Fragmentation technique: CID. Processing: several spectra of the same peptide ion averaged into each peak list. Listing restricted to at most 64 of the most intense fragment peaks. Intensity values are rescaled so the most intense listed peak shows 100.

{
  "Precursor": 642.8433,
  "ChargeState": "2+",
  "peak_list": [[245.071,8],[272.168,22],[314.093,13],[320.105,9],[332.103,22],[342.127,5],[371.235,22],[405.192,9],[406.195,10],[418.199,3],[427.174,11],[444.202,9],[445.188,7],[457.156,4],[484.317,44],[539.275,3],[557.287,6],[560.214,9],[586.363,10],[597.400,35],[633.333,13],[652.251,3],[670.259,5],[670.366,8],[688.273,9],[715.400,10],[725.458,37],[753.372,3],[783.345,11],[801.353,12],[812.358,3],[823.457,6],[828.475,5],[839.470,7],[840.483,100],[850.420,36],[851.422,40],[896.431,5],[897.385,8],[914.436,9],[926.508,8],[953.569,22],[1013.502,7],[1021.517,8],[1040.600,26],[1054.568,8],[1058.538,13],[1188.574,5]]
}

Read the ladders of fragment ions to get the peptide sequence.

Precursor (2+) at m/z 642.8433: neutral mass 1283.672 Da.

From a start of water plus a proton (19.018), the y ions read from the C-terminal end:
y2 272.168: +253.150 = a gap that may be P + R (this step gives no order)
y3 371.235: +99.067 = V
y4 484.317: +113.082 = L/I
y5 597.400: +113.083 = L/I
y6 725.458: +128.058 = Q
y7 840.483: +115.025 = D
y8 953.569: +113.086 = L/I
y9 1040.600: +87.031 = S
Gap from the last y ion to MH+: 244.08 = a gap that may be D + E, or M(+15.99) + P (this step gives no order)

Starting from a proton (1.007), the b series reads from the N-terminus:
b2 245.071: +244.064 = a gap that may be D + E (this step gives no order)
b3 332.103: +87.032 = S
b4 445.188: +113.085 = L/I
b5 560.214: +115.026 = D
b6 688.273: +128.059 = Q
b7 801.353: +113.080 = L/I
b8 914.436: +113.083 = L/I
b9 1013.502: +99.066 = V
Between the last b ion and the whole peptide (MH+ - H2O): 253.17 = a gap that may be P + R (this step gives no order)

Combined: [244.064 Da]SLDQLLV[253.150 Da]. These steps give only the mass of each gap. Mass does not tell L from I, so L stands for either.

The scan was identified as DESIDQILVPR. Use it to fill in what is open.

DE weighs 244.070, for the gap of 244.064.
PR weighs 253.154, for the gap of 253.150.
The whole peptide comes to 1283.672 Da, against 1283.672 measured.

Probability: 99%
Assignments:
245.071 b2
272.168 y2
314.093 b3-H2O
332.103 b3
371.235 y3
427.174 b4-H2O
444.202 internal-SIDQ
445.188 b4
484.317 y4
560.214 b5
597.400 y5
670.259 b6-H2O
688.273 b6
725.458 y6
783.345 b7-H2O
801.353 b7
823.457 y7-NH3
840.483 y7
896.431 b8-H2O
914.436 b8
953.569 y8
1013.502 b9
1040.600 y9